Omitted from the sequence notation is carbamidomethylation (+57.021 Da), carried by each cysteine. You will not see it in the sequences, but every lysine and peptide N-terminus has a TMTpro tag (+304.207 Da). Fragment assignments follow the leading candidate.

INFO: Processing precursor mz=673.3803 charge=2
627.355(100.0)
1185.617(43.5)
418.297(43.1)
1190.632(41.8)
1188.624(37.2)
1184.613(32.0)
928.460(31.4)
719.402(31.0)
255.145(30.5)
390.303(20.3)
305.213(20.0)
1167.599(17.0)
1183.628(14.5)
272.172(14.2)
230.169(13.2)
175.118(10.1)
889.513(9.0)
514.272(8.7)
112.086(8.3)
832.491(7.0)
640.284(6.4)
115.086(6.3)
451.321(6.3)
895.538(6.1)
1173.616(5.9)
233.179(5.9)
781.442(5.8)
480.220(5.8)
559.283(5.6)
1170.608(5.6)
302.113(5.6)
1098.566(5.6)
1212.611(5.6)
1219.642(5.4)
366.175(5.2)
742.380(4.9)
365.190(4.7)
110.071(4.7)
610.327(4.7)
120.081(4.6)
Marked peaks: 112.09 [R-17 immonium] | 175.12 [y1] | 255.15 [y2-17] | 272.17 [y2] | 302.11 [internal WD] | 305.21 [tag ion] | 390.30 [a1] | 418.30 [b1] | 514.27 [y5] | 610.33 [y6-17] | 627.36 [y6] | 719.40 [b3] | 742.38 [y7] | 832.49 [b4] | 889.51 [b5] | 928.46 [y8]
Suggested sequence: LWDIGGQPR
Confidence in the match: toss-up
Could also be: IWDIGGQPR - toss-up
Neutral mass: 1344.746 Da

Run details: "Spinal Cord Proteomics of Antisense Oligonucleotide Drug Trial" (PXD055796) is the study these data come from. Organism: Homo sapiens. Proteolysis: trypsin. Setup: Orbitrap Astral, HCD.